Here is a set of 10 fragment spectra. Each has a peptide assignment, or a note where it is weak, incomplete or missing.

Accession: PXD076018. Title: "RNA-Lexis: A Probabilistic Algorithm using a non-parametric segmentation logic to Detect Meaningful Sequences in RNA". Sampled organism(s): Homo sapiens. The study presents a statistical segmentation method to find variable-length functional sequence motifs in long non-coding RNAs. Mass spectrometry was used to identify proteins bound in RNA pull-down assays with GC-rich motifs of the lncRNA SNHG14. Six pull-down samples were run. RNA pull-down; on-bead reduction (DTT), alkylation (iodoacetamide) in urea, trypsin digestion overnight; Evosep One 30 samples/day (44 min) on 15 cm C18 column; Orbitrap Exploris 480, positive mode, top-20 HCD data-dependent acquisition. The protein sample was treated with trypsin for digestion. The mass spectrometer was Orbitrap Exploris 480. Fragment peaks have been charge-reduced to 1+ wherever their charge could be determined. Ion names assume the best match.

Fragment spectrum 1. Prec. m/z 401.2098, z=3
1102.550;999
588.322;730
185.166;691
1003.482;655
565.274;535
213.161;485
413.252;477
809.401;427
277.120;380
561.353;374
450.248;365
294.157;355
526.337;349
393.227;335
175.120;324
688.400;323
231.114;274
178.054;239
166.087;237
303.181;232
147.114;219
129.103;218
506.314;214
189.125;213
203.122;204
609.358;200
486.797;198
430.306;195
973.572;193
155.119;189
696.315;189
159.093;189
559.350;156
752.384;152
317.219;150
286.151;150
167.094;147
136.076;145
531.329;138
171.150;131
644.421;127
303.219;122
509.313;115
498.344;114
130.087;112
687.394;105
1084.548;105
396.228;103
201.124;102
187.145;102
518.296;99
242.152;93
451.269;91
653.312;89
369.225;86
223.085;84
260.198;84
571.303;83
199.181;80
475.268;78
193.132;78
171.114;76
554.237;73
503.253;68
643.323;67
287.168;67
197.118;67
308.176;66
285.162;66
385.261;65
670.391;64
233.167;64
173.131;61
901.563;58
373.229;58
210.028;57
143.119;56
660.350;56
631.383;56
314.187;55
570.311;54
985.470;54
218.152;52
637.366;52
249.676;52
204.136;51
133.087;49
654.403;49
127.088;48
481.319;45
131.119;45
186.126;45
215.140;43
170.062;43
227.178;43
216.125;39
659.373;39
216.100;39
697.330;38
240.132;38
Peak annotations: 175.120 = y1, 303.181 = y2, 450.248 = y3, 565.274 = y4, 696.315 = y5, 809.401 = y6, 1003.482 = y7, 1102.550 = y8, 393.227 = b3, 197.118 = b3(2+), 506.314 = b4, 752.384 = b6, 286.151 = y2-17, 985.470 = y7-18, 1084.548 = y8-18, 171.150 = a2
Likeliest peptide: VVH[+57.0215]IMDFQR
How sure: 65%
Could also be: [+57.0215]-VVHIMDFQR (confidence 25%)
The peaks do not settle the modification site.

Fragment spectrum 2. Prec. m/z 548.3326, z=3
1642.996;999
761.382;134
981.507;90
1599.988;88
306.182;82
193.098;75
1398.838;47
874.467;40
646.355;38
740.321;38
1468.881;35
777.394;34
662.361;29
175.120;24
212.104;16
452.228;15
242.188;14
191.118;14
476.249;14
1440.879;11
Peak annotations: -
Likeliest peptide: unidentified

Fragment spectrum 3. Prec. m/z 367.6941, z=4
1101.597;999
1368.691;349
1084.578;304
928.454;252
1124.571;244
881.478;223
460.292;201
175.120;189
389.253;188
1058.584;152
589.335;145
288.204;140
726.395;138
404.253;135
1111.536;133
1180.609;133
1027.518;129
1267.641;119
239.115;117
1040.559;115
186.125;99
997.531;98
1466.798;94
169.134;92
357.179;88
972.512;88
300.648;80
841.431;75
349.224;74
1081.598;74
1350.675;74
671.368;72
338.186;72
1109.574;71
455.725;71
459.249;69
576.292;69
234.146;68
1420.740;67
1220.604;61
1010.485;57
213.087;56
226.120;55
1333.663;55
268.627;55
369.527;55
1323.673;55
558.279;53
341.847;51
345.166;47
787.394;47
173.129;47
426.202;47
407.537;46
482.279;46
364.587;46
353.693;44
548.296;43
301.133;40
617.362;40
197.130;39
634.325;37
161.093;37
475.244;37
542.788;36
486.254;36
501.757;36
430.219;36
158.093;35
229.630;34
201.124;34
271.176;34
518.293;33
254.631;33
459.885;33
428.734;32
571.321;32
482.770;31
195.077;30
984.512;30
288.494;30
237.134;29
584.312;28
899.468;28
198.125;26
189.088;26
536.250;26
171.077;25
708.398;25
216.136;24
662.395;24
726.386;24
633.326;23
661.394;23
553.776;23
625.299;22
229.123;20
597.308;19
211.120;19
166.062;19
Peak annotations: 175.120 = y1, 288.204 = y2, 389.253 = y3, 518.293 = y4, 633.326 = y5, 787.394 = y7, 972.512 = y8, 1109.574 = y9, 1180.609 = y10, 1267.641 = y11, 634.325 = y11(2+), 1368.691 = y12, 201.124 = b2, 158.093 = y1-17, 271.176 = y2-17, 186.125 = y3-18(2+), 357.179 = y6-17(2+), 1350.675 = y12-18, 173.129 = a2
Likeliest peptide: VTSAHK[+57.0215]GPDETLR
How sure: 65%
Could also be: VTSAH[+57.0215]KGPDETLR (confidence 10%)
The peaks do not settle the modification site.

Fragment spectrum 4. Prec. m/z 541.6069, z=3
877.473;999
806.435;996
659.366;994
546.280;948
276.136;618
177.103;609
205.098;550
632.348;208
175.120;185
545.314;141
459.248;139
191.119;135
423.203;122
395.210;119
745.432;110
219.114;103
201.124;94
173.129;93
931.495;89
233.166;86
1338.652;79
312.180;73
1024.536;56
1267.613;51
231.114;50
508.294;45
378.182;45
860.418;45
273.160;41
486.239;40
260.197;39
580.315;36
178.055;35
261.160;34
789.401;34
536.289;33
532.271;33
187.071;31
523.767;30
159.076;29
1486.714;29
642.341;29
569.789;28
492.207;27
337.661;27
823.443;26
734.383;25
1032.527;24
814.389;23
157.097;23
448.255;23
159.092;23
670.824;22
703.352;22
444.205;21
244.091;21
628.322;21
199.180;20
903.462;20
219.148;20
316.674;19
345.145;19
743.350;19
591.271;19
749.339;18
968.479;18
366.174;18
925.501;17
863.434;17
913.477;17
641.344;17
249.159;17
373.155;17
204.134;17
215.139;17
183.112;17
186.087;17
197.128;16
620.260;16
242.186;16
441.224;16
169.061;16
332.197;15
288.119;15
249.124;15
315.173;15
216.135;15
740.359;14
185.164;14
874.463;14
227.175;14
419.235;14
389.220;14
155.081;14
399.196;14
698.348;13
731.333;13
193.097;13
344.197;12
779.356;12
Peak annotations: 260.197 = y2, 448.255 = y4, 545.314 = y5, 273.160 = y5(2+), 632.348 = y6, 316.674 = y6(2+), 745.432 = y7, 874.463 = y8, 931.495 = y9, 1032.527 = y10, 201.124 = b2, 444.205 = b5, 591.271 = b6, 749.339 = b8, 242.186 = y2-18, 913.477 = y9-18, 183.112 = b2-18, 731.333 = b8-18, 173.129 = a2
Likeliest peptide: VTN[+0.9840]GAFTGEISPGMIK
How sure: 85%
Could also be: none

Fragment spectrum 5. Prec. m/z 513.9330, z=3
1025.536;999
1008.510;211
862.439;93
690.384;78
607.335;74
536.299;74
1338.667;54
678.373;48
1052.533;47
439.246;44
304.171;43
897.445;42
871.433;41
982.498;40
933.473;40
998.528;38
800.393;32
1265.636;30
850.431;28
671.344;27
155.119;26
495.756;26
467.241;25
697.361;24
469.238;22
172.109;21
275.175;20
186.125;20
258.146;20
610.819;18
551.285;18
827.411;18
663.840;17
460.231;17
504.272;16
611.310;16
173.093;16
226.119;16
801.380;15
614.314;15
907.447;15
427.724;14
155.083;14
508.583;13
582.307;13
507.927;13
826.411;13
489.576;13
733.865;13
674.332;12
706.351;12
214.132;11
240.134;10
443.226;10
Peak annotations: 275.175 = y2, 690.384 = y6, 862.439 = y8, 933.473 = y9, 467.241 = y9(2+), 551.285 = y11(2+), 663.840 = y14(2+), 214.132 = b2, 439.246 = b5, 536.299 = b6, 607.335 = b7, 304.171 = b7(2+), 678.373 = b8, 850.431 = b10, 907.447 = b11, 1265.636 = b14, 258.146 = y2-17, 226.119 = internal-PGA
Likeliest peptide: GRPGAPAAGDGKTEQK
How sure: 99%
Could also be: none

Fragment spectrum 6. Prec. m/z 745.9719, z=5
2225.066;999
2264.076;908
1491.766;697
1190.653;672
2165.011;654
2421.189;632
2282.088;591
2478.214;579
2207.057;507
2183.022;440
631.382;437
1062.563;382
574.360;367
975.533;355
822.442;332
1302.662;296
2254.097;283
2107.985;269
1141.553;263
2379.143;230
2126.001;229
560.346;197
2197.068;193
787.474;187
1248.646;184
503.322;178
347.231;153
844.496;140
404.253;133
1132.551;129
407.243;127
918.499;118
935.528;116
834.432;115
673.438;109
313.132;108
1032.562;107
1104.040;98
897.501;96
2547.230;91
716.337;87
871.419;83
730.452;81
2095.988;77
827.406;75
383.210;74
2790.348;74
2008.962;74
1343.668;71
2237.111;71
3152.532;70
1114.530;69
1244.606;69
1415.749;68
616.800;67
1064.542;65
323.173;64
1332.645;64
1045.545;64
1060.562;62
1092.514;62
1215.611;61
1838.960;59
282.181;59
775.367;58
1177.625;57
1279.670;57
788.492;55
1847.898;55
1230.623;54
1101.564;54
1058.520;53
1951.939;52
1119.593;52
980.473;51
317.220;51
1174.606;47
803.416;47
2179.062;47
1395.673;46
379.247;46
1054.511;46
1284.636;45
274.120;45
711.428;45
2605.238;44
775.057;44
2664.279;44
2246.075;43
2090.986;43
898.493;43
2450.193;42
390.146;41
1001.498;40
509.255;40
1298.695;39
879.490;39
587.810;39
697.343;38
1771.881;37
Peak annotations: 347.231 = y3, 503.322 = y5, 574.360 = y6, 673.438 = y7, 787.474 = y8, 918.499 = y9, 975.533 = y10, 1062.563 = y11, 1248.646 = y12, 407.243 = b4, 1001.498 = b9, 1058.520 = b10, 1244.606 = b11, 1343.668 = b12, 2008.962 = b18, 2095.988 = b19, 2183.022 = b20, 2282.088 = b21, 1141.553 = b21(2+), 2379.143 = b22, 2478.214 = b23, 2664.279 = b24, 1332.645 = b24(2+), 980.473 = b27(3+), 3152.532 = b29, 1045.545 = y11-17, 1230.623 = y12-18, 2165.011 = b20-18, 2264.076 = b21-18, 1132.551 = b21-18(2+), 2790.348 = b26-18, 1395.673 = b26-18(2+), 379.247 = a4, 2254.097 = a21, 274.120 = internal-WS, 383.210 = internal-PVW, 390.146 = internal-SGMN
Likeliest peptide: LGVHPLSC[+57.0215]HGWVLGEH[+57.0215]GDSSVPVWSGMNVAGVSLK
How sure: 45%
Could also be: LGVHPLSC[+57.0215]HGWVLGE[+57.0215]HGDSSVPVWSGMNVAGVSLK (confidence 15%); LGVHPLSC[+57.0215]HGWVLGEHGD[+57.0215]SSVPVWSGMNVAGVSLK (confidence 10%)
The peaks do not settle the modification site.

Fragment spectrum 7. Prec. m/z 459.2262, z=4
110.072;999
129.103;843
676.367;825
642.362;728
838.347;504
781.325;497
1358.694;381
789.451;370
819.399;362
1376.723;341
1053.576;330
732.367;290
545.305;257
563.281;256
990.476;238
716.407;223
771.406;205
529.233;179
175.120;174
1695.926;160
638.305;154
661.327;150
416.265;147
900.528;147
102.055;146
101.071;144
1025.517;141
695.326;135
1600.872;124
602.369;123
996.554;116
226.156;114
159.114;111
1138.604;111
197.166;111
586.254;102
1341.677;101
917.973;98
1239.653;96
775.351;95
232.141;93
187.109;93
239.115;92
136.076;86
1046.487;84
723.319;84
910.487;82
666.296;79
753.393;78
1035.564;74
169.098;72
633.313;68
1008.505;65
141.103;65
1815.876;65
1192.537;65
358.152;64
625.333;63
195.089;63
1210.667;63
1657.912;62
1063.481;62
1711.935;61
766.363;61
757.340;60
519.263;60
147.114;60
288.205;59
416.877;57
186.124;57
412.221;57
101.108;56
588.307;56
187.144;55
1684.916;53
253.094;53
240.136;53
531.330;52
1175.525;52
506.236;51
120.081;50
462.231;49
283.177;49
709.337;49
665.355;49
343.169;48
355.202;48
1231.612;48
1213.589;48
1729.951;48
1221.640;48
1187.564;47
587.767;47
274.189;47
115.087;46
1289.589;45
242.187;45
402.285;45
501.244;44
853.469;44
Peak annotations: -
Likeliest peptide: unassigned

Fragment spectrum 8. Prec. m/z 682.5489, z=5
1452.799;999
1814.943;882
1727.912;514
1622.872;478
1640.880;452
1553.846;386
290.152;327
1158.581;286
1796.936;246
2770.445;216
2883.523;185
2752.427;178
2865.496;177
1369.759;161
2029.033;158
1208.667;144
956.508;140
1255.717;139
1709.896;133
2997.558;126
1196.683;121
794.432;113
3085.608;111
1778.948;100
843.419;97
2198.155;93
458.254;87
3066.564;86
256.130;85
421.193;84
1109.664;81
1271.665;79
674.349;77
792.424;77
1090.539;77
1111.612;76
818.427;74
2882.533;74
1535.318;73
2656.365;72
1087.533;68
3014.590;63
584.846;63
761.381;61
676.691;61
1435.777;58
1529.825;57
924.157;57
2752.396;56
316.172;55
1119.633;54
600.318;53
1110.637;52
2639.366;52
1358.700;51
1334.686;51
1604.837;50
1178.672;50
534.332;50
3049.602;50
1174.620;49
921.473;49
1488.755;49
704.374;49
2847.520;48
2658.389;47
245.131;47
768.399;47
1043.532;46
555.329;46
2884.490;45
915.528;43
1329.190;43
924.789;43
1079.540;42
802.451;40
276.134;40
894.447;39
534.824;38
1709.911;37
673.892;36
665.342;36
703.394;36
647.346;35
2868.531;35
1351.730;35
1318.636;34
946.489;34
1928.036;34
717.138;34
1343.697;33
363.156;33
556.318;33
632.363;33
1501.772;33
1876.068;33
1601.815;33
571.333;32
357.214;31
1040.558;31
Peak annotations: -
Likeliest peptide: unknown

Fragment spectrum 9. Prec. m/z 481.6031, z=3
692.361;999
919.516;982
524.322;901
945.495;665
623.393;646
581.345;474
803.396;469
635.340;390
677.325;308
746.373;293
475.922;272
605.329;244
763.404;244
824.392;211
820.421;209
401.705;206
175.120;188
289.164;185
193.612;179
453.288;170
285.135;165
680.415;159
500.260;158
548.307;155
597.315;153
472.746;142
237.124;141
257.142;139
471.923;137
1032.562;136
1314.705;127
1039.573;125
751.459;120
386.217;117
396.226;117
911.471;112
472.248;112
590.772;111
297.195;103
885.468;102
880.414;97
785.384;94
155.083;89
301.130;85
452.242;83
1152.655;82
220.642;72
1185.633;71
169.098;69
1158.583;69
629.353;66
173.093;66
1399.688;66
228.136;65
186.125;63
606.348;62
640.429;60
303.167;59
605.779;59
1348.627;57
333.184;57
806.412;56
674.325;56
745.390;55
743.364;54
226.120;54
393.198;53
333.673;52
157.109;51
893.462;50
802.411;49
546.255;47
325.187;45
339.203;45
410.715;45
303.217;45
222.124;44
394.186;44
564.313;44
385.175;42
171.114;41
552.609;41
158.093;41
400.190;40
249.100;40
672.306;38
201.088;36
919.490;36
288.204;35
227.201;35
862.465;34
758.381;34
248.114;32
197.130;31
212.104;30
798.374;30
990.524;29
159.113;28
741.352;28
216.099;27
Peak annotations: 548.307 = y4, 605.329 = y5, 303.167 = y5(2+), 692.361 = y6, 820.421 = y7, 410.715 = y7(2+), 919.490 = y8, 990.524 = y9, 629.353 = y12(2+), 1314.705 = y13, 186.125 = b2, 453.288 = b5, 524.322 = b6, 623.393 = b7, 751.459 = b8, 802.411 = y7-18, 803.396 = y7-17, 401.705 = y7-18(2+), 169.098 = b2-17, 212.104 = internal-GPG, 325.187 = internal-GPGL, 339.203 = internal-PGLA
Likeliest peptide: KGPGLAVQSGDK[+57.0215]TK
How sure: 55%
Could also be: KGPGLAVQSGD[+57.0215]KTK (confidence 15%); KGPGLAVQSGDKTK[+57.0215] (confidence 5%)
The peaks do not settle the modification site.

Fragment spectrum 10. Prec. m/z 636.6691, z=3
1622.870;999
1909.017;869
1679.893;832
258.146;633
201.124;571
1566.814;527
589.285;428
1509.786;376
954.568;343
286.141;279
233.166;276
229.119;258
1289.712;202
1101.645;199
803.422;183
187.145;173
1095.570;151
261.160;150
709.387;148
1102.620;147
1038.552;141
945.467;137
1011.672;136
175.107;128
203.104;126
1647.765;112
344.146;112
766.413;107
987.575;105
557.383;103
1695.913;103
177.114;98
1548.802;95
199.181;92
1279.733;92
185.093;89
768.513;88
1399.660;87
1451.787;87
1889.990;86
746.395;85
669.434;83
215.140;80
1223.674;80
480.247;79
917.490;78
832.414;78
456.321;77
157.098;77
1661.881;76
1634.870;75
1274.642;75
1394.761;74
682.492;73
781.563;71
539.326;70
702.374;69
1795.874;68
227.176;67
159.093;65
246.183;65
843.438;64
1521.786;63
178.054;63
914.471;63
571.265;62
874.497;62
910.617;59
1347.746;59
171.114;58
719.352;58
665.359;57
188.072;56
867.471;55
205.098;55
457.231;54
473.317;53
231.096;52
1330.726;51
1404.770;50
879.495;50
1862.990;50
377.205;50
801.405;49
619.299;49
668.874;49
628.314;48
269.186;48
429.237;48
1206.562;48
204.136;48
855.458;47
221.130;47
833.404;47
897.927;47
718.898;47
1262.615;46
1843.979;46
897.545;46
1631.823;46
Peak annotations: 204.136 = y1, 480.247 = y3, 665.359 = y5, 766.413 = y6, 879.495 = y7, 1095.570 = y9, 1223.674 = y10, 668.874 = y11(2+), 1451.787 = y12, 1566.814 = y13, 1679.893 = y14, 229.119 = b2, 457.231 = b4, 1548.802 = y13-18, 1661.881 = y14-18, 201.124 = a2, 429.237 = a4, 344.146 = internal-LDD
Likeliest peptide: DLLDDLKSELTGKFEK[+57.0215]
How sure: 60%
Could also be: DLLDDLKSELTGK[+57.0215]FEK (confidence 10%)
The peaks do not settle the modification site.